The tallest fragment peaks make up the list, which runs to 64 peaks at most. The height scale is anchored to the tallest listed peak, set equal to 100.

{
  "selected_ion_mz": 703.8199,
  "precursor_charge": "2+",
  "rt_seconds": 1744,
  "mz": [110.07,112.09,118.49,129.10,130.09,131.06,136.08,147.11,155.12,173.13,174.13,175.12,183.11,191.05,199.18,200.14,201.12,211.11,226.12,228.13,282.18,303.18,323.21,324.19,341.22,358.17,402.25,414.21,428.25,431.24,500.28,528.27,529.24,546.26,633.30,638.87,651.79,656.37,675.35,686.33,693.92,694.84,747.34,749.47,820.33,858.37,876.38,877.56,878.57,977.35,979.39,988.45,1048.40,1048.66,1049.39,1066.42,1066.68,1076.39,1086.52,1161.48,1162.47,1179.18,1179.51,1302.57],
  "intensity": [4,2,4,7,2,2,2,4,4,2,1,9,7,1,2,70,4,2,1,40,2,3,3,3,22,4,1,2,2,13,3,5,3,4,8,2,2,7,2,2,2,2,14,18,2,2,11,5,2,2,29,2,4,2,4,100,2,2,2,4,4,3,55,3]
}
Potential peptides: {"NLLSCENSDQGAR": "99%"}
Mods: none; Chemical formula: C54H91N19O23S; Calculated monoisotopic mass: 1405.6256 Da; Precursor mass error: -0.2 ppm; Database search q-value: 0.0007; Taxon: Mus musculus; Neutral mass: 1405.625 Da; Residues whose order the peaks leave open: N1-L2
Fragment annotation: 112.09 -> immonium R-NH3 | 173.13 -> int(LS-CO) | 175.12 -> y1 | 183.11 -> int(LS-H2O) | 191.05 -> int(SC) | 200.14 -> a2 | 201.12 -> int(LS) | 211.11 -> b2-NH3 | 228.13 -> b2 | 303.18 -> y3 | 323.21 -> b3-H2O | 324.19 -> b3-NH3 | 341.22 -> b3 | 414.21 -> y4-NH3 | 428.25 -> b4 | 431.24 -> y4 | 529.24 -> y5-NH3 | 546.26 -> y5 | 633.30 -> y6 | 747.34 -> y7 | 858.37 -> y8-H2O | 876.38 -> y8 | 979.39 -> y9 | 1049.39 -> y10-NH3 | 1066.42 -> y10 | 1161.48 -> b11 | 1162.47 -> y11-NH3 | 1179.51 -> y11

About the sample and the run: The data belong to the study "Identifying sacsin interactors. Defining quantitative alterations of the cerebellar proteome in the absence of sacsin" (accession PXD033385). Species in the dataset: Homo sapiens and Mus musculus. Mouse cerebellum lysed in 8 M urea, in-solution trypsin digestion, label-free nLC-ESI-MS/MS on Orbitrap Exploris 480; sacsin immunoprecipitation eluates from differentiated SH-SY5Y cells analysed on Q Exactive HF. Conditions of this sample: strain: C57BL/6; material: cerebellum; genotype: Sacs knockout; extract: whole tissue lysate (8 M urea); method: Orbitrap Exploris 480. Proteolytic enzyme: trypsin. The data were collected using HCD fragmentation.